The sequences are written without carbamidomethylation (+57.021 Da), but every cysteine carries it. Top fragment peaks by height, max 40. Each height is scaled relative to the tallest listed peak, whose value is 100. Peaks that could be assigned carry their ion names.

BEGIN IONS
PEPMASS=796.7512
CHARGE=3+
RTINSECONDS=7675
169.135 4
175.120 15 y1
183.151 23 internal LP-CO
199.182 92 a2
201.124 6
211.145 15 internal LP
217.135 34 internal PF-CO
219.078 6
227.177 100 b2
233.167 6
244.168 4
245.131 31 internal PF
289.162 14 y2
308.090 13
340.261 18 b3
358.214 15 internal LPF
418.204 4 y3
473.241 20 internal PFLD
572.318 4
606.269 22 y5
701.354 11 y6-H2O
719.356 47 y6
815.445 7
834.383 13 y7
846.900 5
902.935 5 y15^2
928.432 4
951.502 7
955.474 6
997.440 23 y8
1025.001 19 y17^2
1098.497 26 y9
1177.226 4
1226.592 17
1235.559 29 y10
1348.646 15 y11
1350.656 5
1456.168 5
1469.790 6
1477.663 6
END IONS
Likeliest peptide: LILPFLDVELHTYDLGMENR, secure, 99%
Elemental formula: C109H170N26O32S
Theoretical neutral mass: 2387.2195 Da
Precursor mass error: +5.1 ppm
Bond coverage: 13 of 19
Protein's organism: Ixodes scapularis
Measured neutral mass: 2387.232 Da
Order not fixed by the main ion series: P4-F5, L6-E9, G16-M17

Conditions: The study's record names Ixodes scapularis and Oryctolagus cuniculus. Digestion was done with trypsin. Recorded on Q Exactive HF.